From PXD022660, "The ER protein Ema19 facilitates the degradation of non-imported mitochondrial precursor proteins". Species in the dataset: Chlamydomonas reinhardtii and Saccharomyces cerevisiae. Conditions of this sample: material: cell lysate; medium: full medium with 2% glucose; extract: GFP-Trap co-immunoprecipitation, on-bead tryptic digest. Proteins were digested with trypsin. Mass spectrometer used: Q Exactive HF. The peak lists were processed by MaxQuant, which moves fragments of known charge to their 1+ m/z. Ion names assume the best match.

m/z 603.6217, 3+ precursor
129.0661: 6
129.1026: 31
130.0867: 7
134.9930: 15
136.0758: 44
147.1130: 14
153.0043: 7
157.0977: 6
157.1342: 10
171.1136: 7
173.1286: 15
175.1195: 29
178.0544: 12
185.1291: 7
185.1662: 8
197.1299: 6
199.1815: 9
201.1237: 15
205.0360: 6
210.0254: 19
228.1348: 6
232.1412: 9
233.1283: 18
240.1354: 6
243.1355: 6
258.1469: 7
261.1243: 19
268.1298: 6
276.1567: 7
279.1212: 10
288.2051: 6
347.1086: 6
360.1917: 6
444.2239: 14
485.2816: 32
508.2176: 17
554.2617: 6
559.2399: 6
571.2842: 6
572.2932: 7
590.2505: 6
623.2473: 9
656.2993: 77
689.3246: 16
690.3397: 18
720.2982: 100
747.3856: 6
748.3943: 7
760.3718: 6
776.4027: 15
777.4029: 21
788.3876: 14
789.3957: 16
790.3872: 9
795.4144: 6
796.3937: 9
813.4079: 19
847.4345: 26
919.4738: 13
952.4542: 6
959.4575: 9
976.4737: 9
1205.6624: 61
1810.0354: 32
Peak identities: 175.1195 y1+ +R, 508.2176 y4+ +GEM[Oxidation], 623.2473 y5+ +D, 720.2982 y6+ +P, 571.2842 b5+, 813.4079 b7+ +IE, 976.4737 b8+ +Y, 444.2239 y4-CH4SO+, 656.2993 y6-CH4SO+, 240.1354 b2-NH3+, 554.2617 b5-NH3+, 796.3937 b7-NH3+, 959.4575 b8-NH3+, 136.0758 imm(Y)
Putative peptide: QKENAIEYLPDGEM[Oxidation]R, probability 99%
Mods: oxidation on M14; Calculated mass: 1807.8411 Da; Explained intensity: 36%; Cleavages seen: 7 of 14; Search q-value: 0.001; Source protein: Large subunit GTPase 1 (LSG1, P53145); Protein positions: 38-52; Species: Saccharomyces cerevisiae